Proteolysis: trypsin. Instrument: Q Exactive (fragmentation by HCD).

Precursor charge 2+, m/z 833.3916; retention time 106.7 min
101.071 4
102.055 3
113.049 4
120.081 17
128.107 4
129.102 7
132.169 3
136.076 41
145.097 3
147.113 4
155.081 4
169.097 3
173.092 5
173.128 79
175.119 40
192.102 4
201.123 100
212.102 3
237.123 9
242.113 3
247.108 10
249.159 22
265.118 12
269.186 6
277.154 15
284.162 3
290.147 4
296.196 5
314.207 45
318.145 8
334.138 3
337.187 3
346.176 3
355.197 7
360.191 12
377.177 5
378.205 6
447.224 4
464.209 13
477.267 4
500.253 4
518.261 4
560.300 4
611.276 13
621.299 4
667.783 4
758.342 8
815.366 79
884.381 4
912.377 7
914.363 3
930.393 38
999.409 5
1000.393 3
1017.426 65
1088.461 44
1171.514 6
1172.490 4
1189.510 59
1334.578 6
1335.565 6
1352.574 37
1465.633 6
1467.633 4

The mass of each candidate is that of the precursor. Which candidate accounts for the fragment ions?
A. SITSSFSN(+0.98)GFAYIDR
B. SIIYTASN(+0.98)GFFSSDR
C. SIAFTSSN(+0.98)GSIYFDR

Option: B; peptide: SIIYTASN(+0.98)GFFSSDR.

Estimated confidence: 0.99
Fragment annotation:
175.119,y1
290.147,y2
377.177,y3
464.209,y4
611.276,y5
758.342,y6
815.366,y7
930.393,y8
1017.426,y9
1088.461,y10
1189.510,y11
1352.574,y12
201.123,b2
314.207,b3
477.267,b4
912.377,y8-H2O
999.409,y9-H2O
1000.393,y9-NH3
1172.490,y11-NH3
667.783,y12-H2O++
296.196,b3-H2O
173.128,a2
145.097,int TA-CO
155.081,int TA-H2O
173.092,int TA
237.123,int YT-CO
247.108,int YT-H2O
249.159,int IY-CO
265.118,int YT
277.154,int IY
120.081,imm. F
136.076,imm. Y